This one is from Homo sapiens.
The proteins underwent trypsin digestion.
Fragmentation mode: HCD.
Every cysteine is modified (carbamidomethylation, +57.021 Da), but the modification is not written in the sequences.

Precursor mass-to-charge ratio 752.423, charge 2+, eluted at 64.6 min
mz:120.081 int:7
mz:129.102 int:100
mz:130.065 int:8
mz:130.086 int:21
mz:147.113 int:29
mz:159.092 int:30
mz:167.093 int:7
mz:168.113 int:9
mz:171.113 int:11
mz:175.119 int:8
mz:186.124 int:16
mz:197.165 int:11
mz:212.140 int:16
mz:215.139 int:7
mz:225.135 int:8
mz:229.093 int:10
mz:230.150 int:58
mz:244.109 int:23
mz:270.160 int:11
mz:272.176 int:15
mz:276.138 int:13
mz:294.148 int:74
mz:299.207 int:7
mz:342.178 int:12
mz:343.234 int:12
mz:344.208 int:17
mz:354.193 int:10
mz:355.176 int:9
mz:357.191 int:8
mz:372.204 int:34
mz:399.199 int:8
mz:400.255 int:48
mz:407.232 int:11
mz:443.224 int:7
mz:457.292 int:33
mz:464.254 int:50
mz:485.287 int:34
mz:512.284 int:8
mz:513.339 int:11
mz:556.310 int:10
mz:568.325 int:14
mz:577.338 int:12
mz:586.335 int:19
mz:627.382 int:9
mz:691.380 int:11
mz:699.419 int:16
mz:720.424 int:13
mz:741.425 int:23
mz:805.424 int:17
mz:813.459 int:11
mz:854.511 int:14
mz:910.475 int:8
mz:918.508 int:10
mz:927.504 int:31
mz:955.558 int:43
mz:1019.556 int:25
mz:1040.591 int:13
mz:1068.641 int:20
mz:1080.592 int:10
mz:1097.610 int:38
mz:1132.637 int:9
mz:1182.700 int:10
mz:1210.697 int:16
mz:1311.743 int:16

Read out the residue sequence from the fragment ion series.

The 2+ precursor ion, m/z 752.423, has neutral mass 1502.831 Da.

Reading the y ions from the C-terminus, with water plus a proton (19.018) as the start:
y1 147.113: +128.095 = K
y2 294.148: +147.035 = M(+15.99)
y3 407.232: +113.084 = L/I
y4 464.254: +57.022 = G
y5 577.338: +113.084 = L/I
y6 691.380: +114.042 = N
y7 805.424: +114.044 = N
y8 918.508: +113.084 = L/I
y9 1019.556: +101.048 = T
y10 1132.637: +113.081 = L/I
Step from the last y ion to MH+: 371.20 = an unread stretch

b fragments, read from the N-terminus, starting with one proton (1.007):
b2 186.124: +185.117 = tentatively G + K, order unknown
b3 372.204: +186.080 = W
b4 485.287: +113.083 = L/I
b5 586.335: +101.048 = T
b6 699.419: +113.084 = L/I
b7 813.459: +114.040 = N
b8 927.504: +114.045 = N
b9 1040.591: +113.087 = L/I
b10 1097.610: +57.019 = G
b11 1210.697: +113.087 = L/I
Subtract the last b ion from the whole peptide (MH+, less water): 275.13 = tentatively F + Q, or K + M(+15.99), order unknown

Reading, N- to C-terminus: {185.117}WLTLNNLGLM(+15.99)K (unresolved stretches are given as masses). Any L could be I.

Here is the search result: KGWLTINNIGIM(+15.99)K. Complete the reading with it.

185.117 = KG (calculated 185.116)
Its calculated mass is 1502.828 Da, and the precursor gives 1502.831.

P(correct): 0.99
Fragment ions: 129.102 [y1-H2O]; 130.086 [y1-NH3]; 147.113 [y1]; 159.092 [imm(W)]; 168.113 [b2-H2O]; 171.113 [int(IG)]; 186.124 [b2]; 215.139 [int(LT)]; 229.093 [int(NN)]; 230.150 [y2-CH4SO]; 244.109 [int(GW)]; 276.138 [y2-H2O]; 294.148 [y2]; 342.178 [int(INN)]; 343.234 [y3-CH4SO]; 344.208 [a3]; 354.193 [b3-H2O]; 355.176 [b3-NH3]; 357.191 [int(GWL)]; 372.204 [b3]; 399.199 [int(NNIG)]; 400.255 [y4-CH4SO]; 407.232 [y3]; 443.224 [int(TINN)]; 457.292 [a4]; 464.254 [y4]; 485.287 [b4]; 512.284 [b9-NH3 2+]; 513.339 [y5-CH4SO]; 568.325 [b5-H2O]; 577.338 [y5]; 586.335 [b5]; 627.382 [y6-CH4SO]; 691.380 [y6]; 699.419 [b6]; 720.424 [precursor-CH4SO 2+]; 741.425 [y7-CH4SO]; 805.424 [y7]; 813.459 [b7]; 854.511 [y8-CH4SO]; 910.475 [b8-NH3]; 918.508 [y8]; 927.504 [b8]; 955.558 [y9-CH4SO]; 1019.556 [y9]; 1040.591 [b9]; 1068.641 [y10-CH4SO]; 1080.592 [b10-NH3]; 1097.610 [b10]; 1132.637 [y10]; 1182.700 [a11]; 1210.697 [b11]; 1311.743 [y12-CH4SO]